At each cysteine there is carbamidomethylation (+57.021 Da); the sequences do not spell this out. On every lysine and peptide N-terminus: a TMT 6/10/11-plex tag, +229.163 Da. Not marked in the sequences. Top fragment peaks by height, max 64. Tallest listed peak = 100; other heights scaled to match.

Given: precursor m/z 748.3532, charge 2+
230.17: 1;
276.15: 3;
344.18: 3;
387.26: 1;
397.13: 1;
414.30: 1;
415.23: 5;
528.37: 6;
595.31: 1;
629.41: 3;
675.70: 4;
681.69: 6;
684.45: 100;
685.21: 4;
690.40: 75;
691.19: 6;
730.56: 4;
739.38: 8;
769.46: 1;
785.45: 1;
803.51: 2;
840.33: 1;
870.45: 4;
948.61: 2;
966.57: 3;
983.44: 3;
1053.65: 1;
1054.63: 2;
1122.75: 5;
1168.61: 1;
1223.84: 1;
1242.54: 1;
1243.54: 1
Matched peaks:
* 276.15 = y2
* 344.18 = b1
* 415.23 = b2
* 528.37 = b3
* 629.41 = b4
* 803.51 = b6
* 966.57 = b7
* 1053.65 = b8
* 595.31 = y5-H3PO4
* 769.46 = y7-H3PO4
* 870.45 = y8-H3PO4
* 983.44 = y9-H3PO4
* 1054.63 = y10-H3PO4
* 785.45 = b6-H2O
* 948.61 = b7-H2O
* 1122.75 = b9-H3PO4
* 387.26 = a2
* 739.38 = precursor-H2O++
Possible identities:
- NAITSSYSS(ph)TR (confidence 0.85)
- NAITSSYS(ph)STR (confidence 0.10)
Localization is not certain.
Chemical formula: C56[13C]4H100N16[15N]O25P; Calculated mass: 1494.6918 Da; Precursor mass error: +0.0 ppm; Explained intensity: 21%; Bond coverage: 8 of 10; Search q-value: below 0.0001; Precursor neutral mass: 1494.692 Da; Order not shown by the fragments: T10-R11

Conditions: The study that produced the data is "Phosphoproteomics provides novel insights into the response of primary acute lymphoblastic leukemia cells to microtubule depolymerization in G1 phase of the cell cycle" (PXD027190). organism=Homo sapiens. Sample conditions: strain: ALL-5 primary acute lymphoblastic leukemia cells; material: cells (G1 phase, elutriated); health: acute lymphoblastic leukemia; medium: Iscove's Modified Dulbecco's Medium with supplements; extract: phosphopeptide enriched (TiO2 and Fe-NTA). For digestion, trypsin was used. The spectra were recorded on Orbitrap Fusion Lumos. Fragment tolerance: 0.5 m/z.